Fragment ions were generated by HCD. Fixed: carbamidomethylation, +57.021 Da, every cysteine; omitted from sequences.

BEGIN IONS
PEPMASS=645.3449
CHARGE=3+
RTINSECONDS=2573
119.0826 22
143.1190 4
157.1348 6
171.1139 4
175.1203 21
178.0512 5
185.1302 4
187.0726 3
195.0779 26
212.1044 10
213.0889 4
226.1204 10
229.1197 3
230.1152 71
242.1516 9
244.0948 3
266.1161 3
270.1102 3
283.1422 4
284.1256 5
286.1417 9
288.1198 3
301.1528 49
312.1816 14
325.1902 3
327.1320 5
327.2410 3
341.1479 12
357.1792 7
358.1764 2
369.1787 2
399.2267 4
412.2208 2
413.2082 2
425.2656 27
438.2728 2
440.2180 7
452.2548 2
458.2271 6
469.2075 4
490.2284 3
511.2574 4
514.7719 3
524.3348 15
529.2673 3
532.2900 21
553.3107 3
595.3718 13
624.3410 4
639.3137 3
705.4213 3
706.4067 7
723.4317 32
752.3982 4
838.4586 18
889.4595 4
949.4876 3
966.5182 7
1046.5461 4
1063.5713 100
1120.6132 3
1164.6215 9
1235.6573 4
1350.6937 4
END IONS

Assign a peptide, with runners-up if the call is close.
TQALGLDATPQDQAVLHR - 99%

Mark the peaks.
- int(LG-CO), 143.12
- int(AL-CO), 157.13
- int(LG), 171.11
- y1, 175.12
- int(AL), 185.13
- int(DA), 187.07
- b2-H2O, 212.10
- b2-NH3, 213.09
- int(PQ), 226.12
- int(LD), 229.12
- b2, 230.12
- int(ALG), 242.15
- int(QD), 244.09
- int(DAT-H2O), 270.11
- b3-H2O, 283.14
- b3-NH3, 284.13
- int(GLD), 286.14
- int(DAT), 288.12
- b3, 301.15
- y2, 312.18
- int(PQD), 341.15
- int(GLDA), 357.18
- int(LGLD), 399.23
- y3, 425.27
- int(PQDQ), 469.21
- y4, 524.33
- y9++, 532.29
- y5, 595.37
- int(PQDQAV), 639.31
- y6-NH3, 706.41
- y6, 723.43
- b8-H2O, 752.40
- y7, 838.46
- y8-NH3, 949.49
- y8, 966.52
- y9-NH3, 1046.55
- y9, 1063.57
- y10, 1164.62
- y11, 1235.66
- y12, 1350.69

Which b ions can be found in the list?
b2 and b3.

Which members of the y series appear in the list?
y1, y2, y3, y4, y5, y6, y7, y8, y9, y10, y11 and y12.

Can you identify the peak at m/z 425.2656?
m/z 425.2656 corresponds to y3, i.e. the last 3 residues (LHR), charge 1+.